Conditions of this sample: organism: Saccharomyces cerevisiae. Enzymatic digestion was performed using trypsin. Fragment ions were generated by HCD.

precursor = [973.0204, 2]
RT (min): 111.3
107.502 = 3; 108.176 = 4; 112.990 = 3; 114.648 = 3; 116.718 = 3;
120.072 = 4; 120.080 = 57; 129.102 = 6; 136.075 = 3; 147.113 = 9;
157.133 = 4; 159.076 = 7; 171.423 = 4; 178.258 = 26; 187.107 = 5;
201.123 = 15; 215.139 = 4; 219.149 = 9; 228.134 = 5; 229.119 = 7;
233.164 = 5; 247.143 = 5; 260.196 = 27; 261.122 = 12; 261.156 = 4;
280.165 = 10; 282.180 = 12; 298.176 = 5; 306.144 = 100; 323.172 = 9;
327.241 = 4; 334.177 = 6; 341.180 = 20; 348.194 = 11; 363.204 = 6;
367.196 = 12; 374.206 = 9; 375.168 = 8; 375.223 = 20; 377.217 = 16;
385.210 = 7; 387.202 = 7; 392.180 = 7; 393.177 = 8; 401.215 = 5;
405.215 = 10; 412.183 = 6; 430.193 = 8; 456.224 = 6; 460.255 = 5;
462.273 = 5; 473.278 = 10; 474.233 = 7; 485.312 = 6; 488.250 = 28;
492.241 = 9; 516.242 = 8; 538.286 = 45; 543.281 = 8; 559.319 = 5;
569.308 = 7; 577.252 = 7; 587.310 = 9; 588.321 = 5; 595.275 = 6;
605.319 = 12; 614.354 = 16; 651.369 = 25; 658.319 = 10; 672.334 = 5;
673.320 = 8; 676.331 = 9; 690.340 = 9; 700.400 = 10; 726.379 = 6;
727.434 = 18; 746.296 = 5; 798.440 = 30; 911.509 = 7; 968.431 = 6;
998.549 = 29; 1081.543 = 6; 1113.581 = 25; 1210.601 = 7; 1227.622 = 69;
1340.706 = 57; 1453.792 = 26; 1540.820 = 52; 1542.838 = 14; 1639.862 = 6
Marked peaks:
147.113 y1 +K
260.196 y2 +L
375.223 y3 +D
538.286 y4 +Y
651.369 y5 +I
798.440 y6 +F
911.509 y7 +L
998.549 y8 +S
1113.581 y9 +D
1227.622 y10 +N
1340.706 y11 +L
1453.792 y12 +L
1540.820 y13 +S
159.076 b2 +TG
306.144 b3 +F
405.215 b4 +V
492.241 b5 +S
129.102 y1-18
1210.601 y10-17
387.202 b4-18
474.233 b5-18
587.310 b6-18
700.400 b7-18
377.217 a4
187.107 VS internal
201.123 SL internal
219.149 FV-28 internal
228.134 LN internal
229.119 DL internal
247.143 FV internal
334.177 FVS internal
392.180 IYD internal
430.193 LNDS internal
120.080 F immonium
136.075 Y immonium
Top candidate: TGFVSLLNDSLFIYDLK 0.99
PTMs: none
Formula: C92H141N19O27
Calculated mass: 1944.0244 Da
Precursor error: +0.9 ppm
Matched intensity: 62%
Residues the ladder does not order: T1-G2